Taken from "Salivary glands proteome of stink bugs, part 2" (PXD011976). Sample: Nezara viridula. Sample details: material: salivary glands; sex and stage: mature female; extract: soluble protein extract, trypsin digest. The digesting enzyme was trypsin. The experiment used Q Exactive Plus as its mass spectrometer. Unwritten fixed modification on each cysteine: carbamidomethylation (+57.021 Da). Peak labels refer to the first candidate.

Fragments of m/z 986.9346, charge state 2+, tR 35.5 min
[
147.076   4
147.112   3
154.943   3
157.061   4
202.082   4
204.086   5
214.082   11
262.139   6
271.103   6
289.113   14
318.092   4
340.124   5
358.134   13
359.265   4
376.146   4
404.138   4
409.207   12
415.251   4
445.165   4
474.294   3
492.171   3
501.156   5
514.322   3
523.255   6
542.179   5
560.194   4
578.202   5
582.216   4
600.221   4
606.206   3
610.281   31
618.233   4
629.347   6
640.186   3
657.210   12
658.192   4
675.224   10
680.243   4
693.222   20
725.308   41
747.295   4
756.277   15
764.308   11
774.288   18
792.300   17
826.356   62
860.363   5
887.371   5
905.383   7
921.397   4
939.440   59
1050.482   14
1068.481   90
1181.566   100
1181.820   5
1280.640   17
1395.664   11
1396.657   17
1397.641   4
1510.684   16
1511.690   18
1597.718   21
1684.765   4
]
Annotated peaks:
y1	147.112
y2	262.139
y3	409.207
y4	523.255
y5	610.281
y6	725.308
y7	826.356
y8	939.440
y9	1068.481
y10	1181.566
y11	1280.640
y12	1395.664
y13	1510.684
y14	1597.718
y15	1684.765
b4	289.113
b5	376.146
b7	578.202
b9	792.300
b10	905.383
b2-H2O	157.061
b3-H2O	214.082
b4-H2O	271.103
b5-H2O	358.134
b6-H2O	445.165
b7-H2O	560.194
b8-H2O	675.224
b9-H2O	774.288
b10-H2O	887.371
a2	147.076
a9	764.308
int SN	202.082
int SDD	318.092
y12 isotope	1396.657
y13 isotope	1511.690
Interpretation: SSGGSSDDVIELTDSNFDK - 0.99
Modifications: none
Chemical formula: C80H125N21O37
Theoretical neutral mass: 1971.8545 Da
Precursor mass error: +0.1 ppm
Neutral mass: 1971.855 Da